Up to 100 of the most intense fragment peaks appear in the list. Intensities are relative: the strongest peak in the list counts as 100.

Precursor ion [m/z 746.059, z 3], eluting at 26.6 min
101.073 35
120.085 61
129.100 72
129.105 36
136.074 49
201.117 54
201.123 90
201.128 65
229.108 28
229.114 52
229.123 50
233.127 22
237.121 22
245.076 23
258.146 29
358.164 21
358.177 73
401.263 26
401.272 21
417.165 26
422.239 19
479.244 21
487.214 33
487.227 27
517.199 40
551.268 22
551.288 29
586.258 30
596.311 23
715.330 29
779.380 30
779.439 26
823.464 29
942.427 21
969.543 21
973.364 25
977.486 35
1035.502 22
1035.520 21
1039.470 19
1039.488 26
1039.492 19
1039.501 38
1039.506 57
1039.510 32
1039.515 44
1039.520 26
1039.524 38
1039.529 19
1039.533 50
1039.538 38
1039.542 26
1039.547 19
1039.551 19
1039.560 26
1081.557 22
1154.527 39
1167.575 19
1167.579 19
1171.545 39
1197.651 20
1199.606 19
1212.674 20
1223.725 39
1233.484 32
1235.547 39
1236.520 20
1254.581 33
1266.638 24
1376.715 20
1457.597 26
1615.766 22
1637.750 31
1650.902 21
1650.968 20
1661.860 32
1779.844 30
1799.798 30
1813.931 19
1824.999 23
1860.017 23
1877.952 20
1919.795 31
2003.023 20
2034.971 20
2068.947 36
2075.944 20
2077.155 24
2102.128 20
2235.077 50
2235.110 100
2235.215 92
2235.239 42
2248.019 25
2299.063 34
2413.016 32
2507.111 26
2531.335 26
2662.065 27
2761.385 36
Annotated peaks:
y3 +FQK	422.239
y4 +E	551.288
y6 +LD	779.380
y7 +Y	942.427
y8 +P	1039.510
y9 +Q	1167.575
y10 +V	1266.638
y13 +KQK	1650.902
b2 +DL	229.114
b3 +E	358.164
b4 +E	487.214
b5 +V	586.258
b10	1197.651
y1-H2O	129.100
y2-NH3	258.146
y11-H2O	1376.715
a2	201.123
imm Q	101.073
imm Y	136.074
Match: DLEEVKQKVQPYLDEFQK
Confidence: 99%
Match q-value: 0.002; From protein: Apolipoprotein A-I (APOA1, P15497); Protein's organism: Bos taurus; Precursor neutral mass: 2235.155 Da

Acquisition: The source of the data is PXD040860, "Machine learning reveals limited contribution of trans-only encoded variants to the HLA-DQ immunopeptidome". Sample species: Homo sapiens. Sample details: run type: fraction series; strain: IHW09004; material: HLA-homozygous B lymphoblastoid cells; medium: RPMI with 15% fetal bovine serum and sodium pyruvate; extract: HLA-DQ-bound peptides (SPVL3 antibody affinity eluate); fraction: RP-HPLC fraction 23. The analysis was done without digesting the sample with a protease. The instrument was TripleTOF 5600.